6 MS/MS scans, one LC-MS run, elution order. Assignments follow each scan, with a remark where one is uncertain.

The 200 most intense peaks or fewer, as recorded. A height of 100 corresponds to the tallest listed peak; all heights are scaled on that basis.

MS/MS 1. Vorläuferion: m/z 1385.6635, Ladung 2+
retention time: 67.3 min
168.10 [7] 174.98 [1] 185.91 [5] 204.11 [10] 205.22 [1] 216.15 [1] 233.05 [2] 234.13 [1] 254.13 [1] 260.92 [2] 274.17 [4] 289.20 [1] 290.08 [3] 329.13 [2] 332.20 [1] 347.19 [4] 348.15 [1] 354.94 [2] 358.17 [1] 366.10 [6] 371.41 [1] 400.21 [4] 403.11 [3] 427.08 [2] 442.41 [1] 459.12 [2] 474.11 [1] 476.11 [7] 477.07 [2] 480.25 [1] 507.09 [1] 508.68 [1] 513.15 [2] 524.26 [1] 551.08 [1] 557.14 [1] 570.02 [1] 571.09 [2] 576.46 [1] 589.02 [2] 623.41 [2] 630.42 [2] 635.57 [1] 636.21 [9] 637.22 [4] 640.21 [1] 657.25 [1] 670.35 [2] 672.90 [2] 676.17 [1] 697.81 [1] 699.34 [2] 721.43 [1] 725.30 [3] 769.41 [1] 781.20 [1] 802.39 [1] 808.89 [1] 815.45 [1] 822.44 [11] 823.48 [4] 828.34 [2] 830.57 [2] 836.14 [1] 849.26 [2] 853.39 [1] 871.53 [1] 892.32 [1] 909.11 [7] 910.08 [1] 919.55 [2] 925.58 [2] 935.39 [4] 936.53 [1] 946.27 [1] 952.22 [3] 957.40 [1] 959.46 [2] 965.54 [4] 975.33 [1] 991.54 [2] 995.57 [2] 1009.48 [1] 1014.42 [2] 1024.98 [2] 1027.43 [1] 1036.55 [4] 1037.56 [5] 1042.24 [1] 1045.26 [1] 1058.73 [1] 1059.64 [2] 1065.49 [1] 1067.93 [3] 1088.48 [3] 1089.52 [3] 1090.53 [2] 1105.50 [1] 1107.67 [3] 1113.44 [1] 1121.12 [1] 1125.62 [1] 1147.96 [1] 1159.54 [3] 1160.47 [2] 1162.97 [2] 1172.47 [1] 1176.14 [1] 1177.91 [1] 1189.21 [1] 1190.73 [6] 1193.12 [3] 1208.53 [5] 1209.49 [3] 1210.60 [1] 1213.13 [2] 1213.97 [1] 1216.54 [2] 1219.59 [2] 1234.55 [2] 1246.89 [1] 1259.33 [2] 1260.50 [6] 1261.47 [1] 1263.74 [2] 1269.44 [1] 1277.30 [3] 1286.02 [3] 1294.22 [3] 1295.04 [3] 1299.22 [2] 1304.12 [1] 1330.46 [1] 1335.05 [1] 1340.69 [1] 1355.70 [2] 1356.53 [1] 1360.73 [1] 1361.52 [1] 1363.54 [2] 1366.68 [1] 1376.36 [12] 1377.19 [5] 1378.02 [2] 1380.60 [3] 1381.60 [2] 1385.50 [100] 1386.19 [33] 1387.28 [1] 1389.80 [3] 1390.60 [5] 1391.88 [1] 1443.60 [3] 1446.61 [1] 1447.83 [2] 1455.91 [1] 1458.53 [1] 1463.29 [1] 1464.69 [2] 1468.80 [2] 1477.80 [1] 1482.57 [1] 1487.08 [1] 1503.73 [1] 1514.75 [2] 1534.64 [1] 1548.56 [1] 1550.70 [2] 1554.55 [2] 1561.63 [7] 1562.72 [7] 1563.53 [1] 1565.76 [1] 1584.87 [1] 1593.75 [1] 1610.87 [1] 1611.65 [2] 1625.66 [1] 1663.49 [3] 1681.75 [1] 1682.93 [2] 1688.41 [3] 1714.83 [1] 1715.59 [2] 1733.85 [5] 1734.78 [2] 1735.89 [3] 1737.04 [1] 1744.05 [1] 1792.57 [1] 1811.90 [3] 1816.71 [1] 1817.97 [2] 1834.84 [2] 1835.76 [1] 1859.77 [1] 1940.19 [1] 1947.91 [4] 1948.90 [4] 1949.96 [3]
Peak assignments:
y(3) +LSK	347.19
y(4) +E	476.11
y(5) +C(+57.02)	636.21
y(6) +W	822.44
y(7) +L	935.39
y(8) +T	1036.55
y(9) +A	1107.67
y(10) +T	1208.53
y(12) +GD	1380.60
y(14) +TE	1610.87
y(15) +A	1681.75
y(21)(2+)	1190.73
b(2) +FI	260.92
b(7)	830.57
b(8) +E	959.46
b(9) +E	1088.48
b(10) +A	1159.54
b(11) +T	1260.50
b(13) +EG	1446.61
b(14) +D	1561.63
b(16) +TA	1733.85
b(17) +T	1834.84
b(18) +L	1947.91
b(6)-NH3	699.34
b(17)-H2O	1816.71
a(2)	233.05
a(7)	802.39
precursor-H2O(2+)	1376.36
y(4) isotope	477.07
y(5) isotope	637.22
y(6) isotope	823.48
y(7) isotope	936.53
b(10) isotope	1160.47
y(10) isotope	1209.49
b(11) isotope	1261.47
y(12) isotope	1381.60
b(14) isotope	1562.72
b(16) isotope	1734.78
b(17) isotope	1835.76
b(18) isotope	1948.90
Interpretation: FIEGLRNEEATEGDTATLWC(+57.02)ELSK as its M+1 isotope
Match confidence: secure, 99%
Calculated monoisotopic mass: 2768.2963 Da; Backbone bonds with an ion: 17 of 23; Protein: Obscurin (OBSCN, Q5VST9); Position in protein: 3716-3739; Protein's organism: Homo sapiens

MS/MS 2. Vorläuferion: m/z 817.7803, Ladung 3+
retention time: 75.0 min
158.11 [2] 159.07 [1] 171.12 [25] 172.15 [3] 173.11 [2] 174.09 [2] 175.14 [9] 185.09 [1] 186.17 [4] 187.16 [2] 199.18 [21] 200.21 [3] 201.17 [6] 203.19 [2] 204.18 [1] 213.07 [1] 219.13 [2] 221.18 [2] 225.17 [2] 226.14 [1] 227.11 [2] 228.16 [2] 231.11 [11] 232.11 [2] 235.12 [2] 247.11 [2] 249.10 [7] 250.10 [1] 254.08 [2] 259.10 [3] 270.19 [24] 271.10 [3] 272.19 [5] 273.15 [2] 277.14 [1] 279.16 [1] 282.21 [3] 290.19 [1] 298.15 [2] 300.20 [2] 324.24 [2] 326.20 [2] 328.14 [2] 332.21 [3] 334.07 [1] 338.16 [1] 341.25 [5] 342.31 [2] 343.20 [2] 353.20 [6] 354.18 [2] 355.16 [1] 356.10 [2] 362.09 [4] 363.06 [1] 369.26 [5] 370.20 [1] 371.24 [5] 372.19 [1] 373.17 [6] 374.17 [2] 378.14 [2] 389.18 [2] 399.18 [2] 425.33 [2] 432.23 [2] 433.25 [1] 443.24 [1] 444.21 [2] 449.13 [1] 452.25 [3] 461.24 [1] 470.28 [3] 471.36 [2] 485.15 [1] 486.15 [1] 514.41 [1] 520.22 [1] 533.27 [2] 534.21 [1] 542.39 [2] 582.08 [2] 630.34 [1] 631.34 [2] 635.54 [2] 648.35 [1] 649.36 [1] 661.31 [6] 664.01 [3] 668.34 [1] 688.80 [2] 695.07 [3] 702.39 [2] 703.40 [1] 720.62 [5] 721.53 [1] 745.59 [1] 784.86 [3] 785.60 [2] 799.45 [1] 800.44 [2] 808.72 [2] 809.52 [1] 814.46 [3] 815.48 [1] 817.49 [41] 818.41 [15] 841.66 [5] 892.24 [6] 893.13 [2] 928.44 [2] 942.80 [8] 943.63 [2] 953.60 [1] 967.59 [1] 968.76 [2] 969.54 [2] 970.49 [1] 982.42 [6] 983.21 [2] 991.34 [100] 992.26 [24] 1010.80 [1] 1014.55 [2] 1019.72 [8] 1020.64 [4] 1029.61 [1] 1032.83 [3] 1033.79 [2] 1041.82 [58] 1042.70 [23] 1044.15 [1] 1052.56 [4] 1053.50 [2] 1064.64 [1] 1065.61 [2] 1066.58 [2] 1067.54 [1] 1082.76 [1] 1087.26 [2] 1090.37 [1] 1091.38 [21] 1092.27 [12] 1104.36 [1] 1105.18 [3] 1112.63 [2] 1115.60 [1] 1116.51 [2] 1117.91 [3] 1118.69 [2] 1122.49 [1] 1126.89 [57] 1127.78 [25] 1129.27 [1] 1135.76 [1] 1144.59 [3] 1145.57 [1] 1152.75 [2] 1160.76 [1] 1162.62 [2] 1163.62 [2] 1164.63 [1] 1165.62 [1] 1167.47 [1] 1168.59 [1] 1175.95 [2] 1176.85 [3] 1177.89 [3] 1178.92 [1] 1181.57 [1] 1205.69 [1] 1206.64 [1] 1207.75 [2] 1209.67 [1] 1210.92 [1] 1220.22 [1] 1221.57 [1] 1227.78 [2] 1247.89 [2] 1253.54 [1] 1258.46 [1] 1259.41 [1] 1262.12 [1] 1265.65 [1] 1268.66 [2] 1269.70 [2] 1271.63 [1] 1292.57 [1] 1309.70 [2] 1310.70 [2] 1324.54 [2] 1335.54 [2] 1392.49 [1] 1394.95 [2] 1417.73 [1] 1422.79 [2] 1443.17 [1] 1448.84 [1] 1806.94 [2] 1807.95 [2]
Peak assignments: -
Interpretation: unknown

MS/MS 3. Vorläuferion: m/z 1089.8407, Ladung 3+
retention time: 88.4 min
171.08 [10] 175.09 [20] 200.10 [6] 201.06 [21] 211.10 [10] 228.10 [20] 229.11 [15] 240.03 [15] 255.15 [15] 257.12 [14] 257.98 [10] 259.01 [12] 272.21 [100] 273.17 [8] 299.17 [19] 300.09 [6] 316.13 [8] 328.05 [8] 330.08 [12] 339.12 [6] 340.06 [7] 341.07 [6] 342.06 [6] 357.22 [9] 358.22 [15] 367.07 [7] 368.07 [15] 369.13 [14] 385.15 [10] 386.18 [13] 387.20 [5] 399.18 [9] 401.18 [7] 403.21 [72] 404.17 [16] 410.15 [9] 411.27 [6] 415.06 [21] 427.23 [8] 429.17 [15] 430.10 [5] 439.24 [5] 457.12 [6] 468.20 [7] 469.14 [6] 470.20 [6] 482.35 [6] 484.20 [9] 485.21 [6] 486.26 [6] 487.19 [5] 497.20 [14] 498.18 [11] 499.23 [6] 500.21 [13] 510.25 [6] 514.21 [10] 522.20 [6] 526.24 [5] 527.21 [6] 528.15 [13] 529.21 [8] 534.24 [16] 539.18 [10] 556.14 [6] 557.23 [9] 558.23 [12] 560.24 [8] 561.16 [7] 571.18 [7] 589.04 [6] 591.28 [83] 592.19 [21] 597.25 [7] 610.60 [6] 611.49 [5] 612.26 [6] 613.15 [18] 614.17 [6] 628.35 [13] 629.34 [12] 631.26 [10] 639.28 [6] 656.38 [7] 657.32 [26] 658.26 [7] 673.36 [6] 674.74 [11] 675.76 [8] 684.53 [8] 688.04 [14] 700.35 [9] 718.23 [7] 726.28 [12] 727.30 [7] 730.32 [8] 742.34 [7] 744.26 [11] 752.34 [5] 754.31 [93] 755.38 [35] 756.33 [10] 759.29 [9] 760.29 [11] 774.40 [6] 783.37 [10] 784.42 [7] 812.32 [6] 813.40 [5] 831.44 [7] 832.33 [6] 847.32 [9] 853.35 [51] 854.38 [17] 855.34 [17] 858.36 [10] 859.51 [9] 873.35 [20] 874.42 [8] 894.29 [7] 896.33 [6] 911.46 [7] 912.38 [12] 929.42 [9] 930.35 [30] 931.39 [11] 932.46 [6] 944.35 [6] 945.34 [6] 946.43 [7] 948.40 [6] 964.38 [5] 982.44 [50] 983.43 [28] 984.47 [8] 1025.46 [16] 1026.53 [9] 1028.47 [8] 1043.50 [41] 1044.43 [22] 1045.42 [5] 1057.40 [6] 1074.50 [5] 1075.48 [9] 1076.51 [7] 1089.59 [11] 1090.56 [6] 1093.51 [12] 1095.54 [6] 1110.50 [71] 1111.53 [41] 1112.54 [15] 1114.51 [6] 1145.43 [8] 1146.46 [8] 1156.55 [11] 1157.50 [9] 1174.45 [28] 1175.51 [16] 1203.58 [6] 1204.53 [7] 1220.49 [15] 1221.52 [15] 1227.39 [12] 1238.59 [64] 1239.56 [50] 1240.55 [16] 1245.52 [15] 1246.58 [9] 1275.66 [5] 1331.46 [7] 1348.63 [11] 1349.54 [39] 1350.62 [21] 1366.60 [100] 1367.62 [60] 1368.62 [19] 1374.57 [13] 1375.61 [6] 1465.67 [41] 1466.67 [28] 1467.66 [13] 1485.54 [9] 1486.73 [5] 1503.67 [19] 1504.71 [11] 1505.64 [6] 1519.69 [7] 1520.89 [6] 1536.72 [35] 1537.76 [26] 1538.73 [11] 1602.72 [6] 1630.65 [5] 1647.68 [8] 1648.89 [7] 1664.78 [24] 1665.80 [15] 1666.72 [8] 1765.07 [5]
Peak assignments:
y(1) +R	175.09
y(2) +P	272.21
y(3) +M	403.21
y(4) +M	534.24
y(5) +G	591.28
y(6) +Y	754.31
y(7) +V	853.35
y(7)(2+)	427.23
y(8) +E	982.44
y(9) +Q	1110.50
y(10) +Q	1238.59
y(11) +Q	1366.60
y(12) +V	1465.67
y(13) +A	1536.72
y(14) +Q	1664.78
b(2) +VA	171.08
b(6)	657.32
b(7) +S	744.26
b(8) +E	873.35
b(9) +G	930.35
b(10) +L	1043.50
b(11) +M	1174.45
b(12) +A	1245.52
b(13) +E	1374.57
b(14) +E	1503.67
b(14)(2+)	752.34
b(15) +V	1602.72
y(2)-NH3	255.15
y(3)-H2O	385.15
y(3)-NH3	386.18
y(8)-H2O	964.38
y(9)-NH3	1093.51
y(10)-NH3	1221.52
y(11)-H2O	1348.63
y(11)-NH3	1349.54
y(13)-NH3	1519.69
b(5)-H2O	510.25
b(6)-H2O	639.28
b(7)-H2O	726.28
b(8)-H2O	855.34
b(9)-H2O	912.38
b(10)-H2O	1025.46
b(11)-H2O	1156.55
a(5)	500.21
y(3) isotope	404.17
y(5) isotope	592.19
b(6) isotope	658.26
b(7)-H2O isotope	727.30
y(6) isotope	755.38
y(7) isotope	854.38
b(8) isotope	874.42
b(9) isotope	931.39
y(8) isotope	983.43
b(10)-H2O isotope	1026.53
b(10) isotope	1044.43
y(9) isotope	1111.53
b(11)-H2O isotope	1157.50
b(11) isotope	1175.51
y(10) isotope	1239.56
b(12) isotope	1246.58
y(11)-NH3 isotope	1350.62
y(11) isotope	1367.62
b(13) isotope	1375.61
y(12) isotope	1466.67
b(14) isotope	1504.71
y(13) isotope	1537.76
y(14) isotope	1665.80
Interpretation: VAEDLESEGLMAEEVQAVQQQEVYGMMPR as its M+1 isotope
Match confidence: probable, 90%
Calculated monoisotopic mass: 3265.4941 Da; Backbone bonds with an ion: 24 of 28; Protein: Spectrin alpha chain, non-erythrocytic 1 (SPTAN1, Q13813); Position in protein: 1153-1181; Protein's organism: Homo sapiens

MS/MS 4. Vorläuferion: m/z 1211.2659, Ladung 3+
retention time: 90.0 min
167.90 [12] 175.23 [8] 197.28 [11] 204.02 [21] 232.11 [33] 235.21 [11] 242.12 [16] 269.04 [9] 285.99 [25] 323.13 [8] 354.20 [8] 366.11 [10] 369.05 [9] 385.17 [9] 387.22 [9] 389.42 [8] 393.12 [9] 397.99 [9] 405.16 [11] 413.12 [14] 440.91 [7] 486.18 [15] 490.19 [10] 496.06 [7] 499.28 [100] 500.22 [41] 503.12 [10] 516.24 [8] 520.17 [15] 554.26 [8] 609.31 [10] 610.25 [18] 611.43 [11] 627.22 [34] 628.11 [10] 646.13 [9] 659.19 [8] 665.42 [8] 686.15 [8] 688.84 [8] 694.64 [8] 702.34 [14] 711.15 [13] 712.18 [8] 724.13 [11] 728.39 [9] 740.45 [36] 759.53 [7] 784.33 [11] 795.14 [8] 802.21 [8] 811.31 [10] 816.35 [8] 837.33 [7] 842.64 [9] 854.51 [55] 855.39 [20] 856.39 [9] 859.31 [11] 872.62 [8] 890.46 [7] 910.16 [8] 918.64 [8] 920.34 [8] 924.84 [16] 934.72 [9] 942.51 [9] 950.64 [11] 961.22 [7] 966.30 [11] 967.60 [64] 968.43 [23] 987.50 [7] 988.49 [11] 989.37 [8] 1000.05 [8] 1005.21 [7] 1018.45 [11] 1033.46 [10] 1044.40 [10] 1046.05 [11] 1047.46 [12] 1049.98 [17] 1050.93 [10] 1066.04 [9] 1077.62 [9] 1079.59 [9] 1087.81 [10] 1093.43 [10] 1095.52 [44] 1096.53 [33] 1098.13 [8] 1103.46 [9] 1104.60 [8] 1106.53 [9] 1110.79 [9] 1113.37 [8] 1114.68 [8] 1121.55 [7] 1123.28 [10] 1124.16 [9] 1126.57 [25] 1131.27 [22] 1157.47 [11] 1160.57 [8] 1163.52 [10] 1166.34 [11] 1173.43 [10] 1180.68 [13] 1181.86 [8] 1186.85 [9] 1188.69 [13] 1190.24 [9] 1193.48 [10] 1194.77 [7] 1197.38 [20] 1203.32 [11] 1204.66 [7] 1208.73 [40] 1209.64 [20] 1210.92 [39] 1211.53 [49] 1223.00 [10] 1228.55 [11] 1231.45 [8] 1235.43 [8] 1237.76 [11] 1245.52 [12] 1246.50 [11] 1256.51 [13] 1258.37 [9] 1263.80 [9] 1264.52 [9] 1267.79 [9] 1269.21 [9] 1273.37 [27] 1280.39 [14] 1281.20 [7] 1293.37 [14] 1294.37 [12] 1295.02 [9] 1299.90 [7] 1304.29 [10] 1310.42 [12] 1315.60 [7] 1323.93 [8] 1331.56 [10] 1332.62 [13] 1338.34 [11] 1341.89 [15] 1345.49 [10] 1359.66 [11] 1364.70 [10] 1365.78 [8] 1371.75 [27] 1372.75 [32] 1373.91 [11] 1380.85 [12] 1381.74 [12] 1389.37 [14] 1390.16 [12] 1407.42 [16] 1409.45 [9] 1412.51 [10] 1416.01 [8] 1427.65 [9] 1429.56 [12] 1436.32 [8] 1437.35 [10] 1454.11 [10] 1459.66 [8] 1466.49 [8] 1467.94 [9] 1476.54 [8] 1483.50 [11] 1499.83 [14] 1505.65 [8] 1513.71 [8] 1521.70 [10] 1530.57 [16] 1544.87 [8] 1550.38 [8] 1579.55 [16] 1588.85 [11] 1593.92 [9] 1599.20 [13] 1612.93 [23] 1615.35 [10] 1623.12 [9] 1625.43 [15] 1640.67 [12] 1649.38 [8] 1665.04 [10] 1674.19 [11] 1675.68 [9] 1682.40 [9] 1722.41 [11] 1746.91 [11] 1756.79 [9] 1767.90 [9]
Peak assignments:
y(1) +R	175.23
y(2) +G	232.11
y(5) +PAV	499.28
y(6) +Q	627.22
y(7) +L	740.45
y(8) +N	854.51
y(9) +L	967.60
y(10) +Q	1095.52
y(11) +L	1208.73
y(12) +Y	1371.75
y(13) +Q	1499.83
y(19)(2+)	1131.27
b(6)	554.26
b(24)(2+)	1389.37
b(28)(2+)	1615.35
y(4)-NH3	385.17
y(6)-H2O	609.31
b(3)-NH3	269.04
b(4)-NH3	366.11
b(12)-NH3	1256.51
b(20)-H2O(2+)	1121.55
y(5) isotope	500.22
y(6) isotope	628.11
y(8) isotope	855.39
y(9) isotope	968.43
y(10) isotope	1096.53
y(11) isotope	1209.64
Interpretation: NGNPNGEGLPHWPLFDQEEQYLQLNLQPAVGR as its M+1 isotope
Match confidence: probable, 85%
Calculated monoisotopic mass: 3629.7651 Da; Backbone bonds with an ion: 14 of 31; Protein: Cocaine esterase (CES2, O00748); Position in protein: 497-528; Protein's organism: Homo sapiens

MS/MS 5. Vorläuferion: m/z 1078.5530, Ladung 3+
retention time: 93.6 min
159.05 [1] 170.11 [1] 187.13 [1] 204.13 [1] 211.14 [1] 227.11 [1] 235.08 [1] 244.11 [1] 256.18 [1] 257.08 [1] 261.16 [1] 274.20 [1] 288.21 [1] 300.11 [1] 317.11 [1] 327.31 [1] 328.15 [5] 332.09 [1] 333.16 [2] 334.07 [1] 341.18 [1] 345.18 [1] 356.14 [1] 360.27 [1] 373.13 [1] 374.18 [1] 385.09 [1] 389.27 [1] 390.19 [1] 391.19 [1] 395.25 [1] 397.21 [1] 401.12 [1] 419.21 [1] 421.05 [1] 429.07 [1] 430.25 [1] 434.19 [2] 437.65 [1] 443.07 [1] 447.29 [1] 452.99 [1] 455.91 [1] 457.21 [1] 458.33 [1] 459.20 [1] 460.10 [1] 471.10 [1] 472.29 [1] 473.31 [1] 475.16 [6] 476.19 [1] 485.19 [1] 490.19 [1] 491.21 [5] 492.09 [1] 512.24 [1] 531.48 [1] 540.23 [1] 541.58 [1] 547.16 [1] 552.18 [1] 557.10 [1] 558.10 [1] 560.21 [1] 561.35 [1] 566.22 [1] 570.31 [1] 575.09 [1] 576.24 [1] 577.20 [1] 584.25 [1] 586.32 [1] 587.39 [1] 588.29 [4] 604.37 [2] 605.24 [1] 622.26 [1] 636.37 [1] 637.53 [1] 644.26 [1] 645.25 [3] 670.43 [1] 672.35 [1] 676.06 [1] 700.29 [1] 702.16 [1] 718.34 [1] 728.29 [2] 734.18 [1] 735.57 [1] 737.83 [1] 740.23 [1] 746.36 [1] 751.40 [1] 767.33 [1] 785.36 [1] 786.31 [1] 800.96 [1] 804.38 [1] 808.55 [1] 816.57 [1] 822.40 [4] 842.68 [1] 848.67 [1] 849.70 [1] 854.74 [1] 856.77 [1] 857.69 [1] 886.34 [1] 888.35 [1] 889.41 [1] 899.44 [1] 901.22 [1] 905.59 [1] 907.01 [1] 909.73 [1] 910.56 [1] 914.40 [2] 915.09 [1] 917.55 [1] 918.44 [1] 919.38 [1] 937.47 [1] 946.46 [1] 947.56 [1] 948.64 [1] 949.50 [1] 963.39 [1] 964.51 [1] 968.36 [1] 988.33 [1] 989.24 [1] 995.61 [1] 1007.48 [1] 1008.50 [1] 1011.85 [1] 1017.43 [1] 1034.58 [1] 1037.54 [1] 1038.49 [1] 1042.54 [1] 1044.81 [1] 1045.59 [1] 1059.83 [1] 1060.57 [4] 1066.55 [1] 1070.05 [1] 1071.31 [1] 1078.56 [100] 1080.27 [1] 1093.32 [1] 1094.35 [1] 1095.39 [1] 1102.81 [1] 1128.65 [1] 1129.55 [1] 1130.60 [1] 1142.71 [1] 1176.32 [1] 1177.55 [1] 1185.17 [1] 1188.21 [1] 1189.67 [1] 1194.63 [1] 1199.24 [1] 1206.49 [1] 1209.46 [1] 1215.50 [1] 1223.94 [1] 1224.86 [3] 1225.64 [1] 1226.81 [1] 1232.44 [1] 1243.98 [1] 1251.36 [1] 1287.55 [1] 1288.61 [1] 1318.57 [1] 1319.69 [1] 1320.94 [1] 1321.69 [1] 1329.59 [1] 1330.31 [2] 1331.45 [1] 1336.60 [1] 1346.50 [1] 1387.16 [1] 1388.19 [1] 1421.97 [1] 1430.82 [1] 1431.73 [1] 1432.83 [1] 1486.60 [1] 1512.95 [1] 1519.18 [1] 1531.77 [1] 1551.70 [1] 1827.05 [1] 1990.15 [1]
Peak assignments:
y(2) +GK	204.13
y(3) +G	261.16
y(4) +I	374.18
y(5) +V	473.31
y(6) +Y	636.37
y(7) +V	735.57
y(19)(2+)	1044.81
y(24)(2+)	1329.59
y(25)(2+) +D	1387.16
b(2) +WG	244.11
b(3) +E	373.13
b(5) +SD	575.09
b(6) +P	672.35
b(7) +L	785.36
b(19)-H2O(2+)	1060.57
a(3)	345.18
Imm-W	159.05
y(6) isotope	637.53
b(7) isotope	786.31
Interpretation: WGESDPLPYVVYGHTVLSHMDLVYVIGGK as its M+2 isotope
Match confidence: probable, 90%
Calculated monoisotopic mass: 3230.6111 Da; Backbone bonds with an ion: 13 of 28; Protein: Kelch-like protein 40 (KLHL40, Q2TBA0); Position in protein: 442-470; Protein's organism: Homo sapiens

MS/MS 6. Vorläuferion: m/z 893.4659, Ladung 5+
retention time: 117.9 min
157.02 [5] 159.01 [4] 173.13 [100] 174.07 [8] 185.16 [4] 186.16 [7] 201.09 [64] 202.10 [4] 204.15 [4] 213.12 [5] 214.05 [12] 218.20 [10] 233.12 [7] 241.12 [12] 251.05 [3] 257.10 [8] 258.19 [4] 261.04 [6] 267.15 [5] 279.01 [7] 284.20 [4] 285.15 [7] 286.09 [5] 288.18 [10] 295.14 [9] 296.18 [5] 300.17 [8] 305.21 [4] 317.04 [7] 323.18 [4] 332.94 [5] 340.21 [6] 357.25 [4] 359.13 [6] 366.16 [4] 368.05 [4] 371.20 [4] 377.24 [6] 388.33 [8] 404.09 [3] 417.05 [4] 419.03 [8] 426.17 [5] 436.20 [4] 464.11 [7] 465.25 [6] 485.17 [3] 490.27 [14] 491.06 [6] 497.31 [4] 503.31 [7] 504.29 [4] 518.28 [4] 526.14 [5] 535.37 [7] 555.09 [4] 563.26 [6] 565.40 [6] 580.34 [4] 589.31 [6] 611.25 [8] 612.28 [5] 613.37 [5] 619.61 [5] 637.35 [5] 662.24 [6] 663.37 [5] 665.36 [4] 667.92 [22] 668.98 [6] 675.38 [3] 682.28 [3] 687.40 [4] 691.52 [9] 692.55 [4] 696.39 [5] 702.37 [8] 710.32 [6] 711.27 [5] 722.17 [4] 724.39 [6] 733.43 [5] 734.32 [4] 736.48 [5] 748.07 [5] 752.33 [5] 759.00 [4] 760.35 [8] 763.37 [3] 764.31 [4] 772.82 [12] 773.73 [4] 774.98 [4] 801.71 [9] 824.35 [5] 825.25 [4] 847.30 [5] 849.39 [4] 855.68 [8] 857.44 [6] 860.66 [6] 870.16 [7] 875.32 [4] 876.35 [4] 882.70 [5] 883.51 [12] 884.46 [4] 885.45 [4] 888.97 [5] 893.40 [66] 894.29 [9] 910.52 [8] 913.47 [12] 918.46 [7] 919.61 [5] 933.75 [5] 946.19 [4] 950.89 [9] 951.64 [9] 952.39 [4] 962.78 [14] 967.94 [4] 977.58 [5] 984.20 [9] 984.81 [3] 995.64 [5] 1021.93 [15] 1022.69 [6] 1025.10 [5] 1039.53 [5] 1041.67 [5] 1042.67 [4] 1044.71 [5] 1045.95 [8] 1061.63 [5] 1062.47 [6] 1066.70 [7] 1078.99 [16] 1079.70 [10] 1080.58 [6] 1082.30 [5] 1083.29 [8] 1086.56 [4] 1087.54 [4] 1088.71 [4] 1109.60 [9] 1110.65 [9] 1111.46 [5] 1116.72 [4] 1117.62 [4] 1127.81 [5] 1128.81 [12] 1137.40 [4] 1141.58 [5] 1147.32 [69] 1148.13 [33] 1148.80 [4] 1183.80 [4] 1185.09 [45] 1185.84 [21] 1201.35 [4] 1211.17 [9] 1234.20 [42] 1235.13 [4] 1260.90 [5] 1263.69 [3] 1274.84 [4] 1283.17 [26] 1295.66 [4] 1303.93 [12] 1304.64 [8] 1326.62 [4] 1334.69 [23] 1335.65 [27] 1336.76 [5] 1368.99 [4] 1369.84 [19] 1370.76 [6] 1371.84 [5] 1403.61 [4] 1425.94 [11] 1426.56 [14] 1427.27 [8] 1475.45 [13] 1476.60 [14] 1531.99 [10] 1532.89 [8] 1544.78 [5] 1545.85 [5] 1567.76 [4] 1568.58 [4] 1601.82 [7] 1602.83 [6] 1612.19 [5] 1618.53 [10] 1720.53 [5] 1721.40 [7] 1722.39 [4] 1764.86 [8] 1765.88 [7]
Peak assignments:
y(2) +AK	218.20
y(4) +WV	503.31
y(6) +KE	760.35
y(9) +SFD	1109.60
y(11) +PQ	1334.69
y(11)(2+)	667.92
y(13) +PL	1544.78
y(13)(2+)	772.82
y(14) +G	1601.82
y(15) +Y	1764.86
y(21)(2+)	1303.93
y(22)(3+) +M	913.47
y(23)(2+) +I	1425.94
y(23)(3+)	950.89
y(24)(2+) +V	1475.45
y(24)(3+)	984.20
y(25)(2+) +L	1531.99
y(27)(3+) +TA	1078.99
y(30)(3+) +IGF	1185.09
b(2) +TV	201.09
b(4) +VG	357.25
b(8)	763.37
b(9) +F	910.52
a(2)	173.13
y(14)(2+) or y(20)-H2O(3+)	801.71
b(19)(2+) or y(25)(3+)	1021.93
y(13) isotope	1545.85
y(14) isotope	1602.83
y(15) isotope	1765.88
Interpretation: TVVGGAMFFIGFTALVIMWQKHYVYGPLPQSFDKEWVAK as its M+2 isotope
Match confidence: uncertain, 45%
Runners-up: TVVGGAMFFIGFTALVIMWQ(+0.98)KHYVYGPLPQSFDKEWVAK as its M+1 isotope [outside chance, 35%]; TVVGGAMFFIGFTALVIMWQKHYVYGPLPQ(+0.98)SFDKEWVAK as its M+1 isotope [outside chance, 15%]
The 1 Da shift has two readings: isotope or deamidation.
Protein: Cytochrome c oxidase subunit 4 isoform 1, mitochondrial (COX4I1, P13073); Position in protein: 102-140; Protein's organism: Homo sapiens

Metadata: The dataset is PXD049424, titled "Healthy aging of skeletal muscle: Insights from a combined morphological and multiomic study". The specimen is from Homo sapiens. Experimental condition: material: skeletal muscle biopsy; clinical group: healthy (no neuromuscular disorder); extract: whole tissue protein lysate, tryptic digest. Protein digestion was performed with trypsin. Fragmentation by HCD; spectra measured on Orbitrap Fusion Lumos. Fragment tolerance: 0.5 m/z.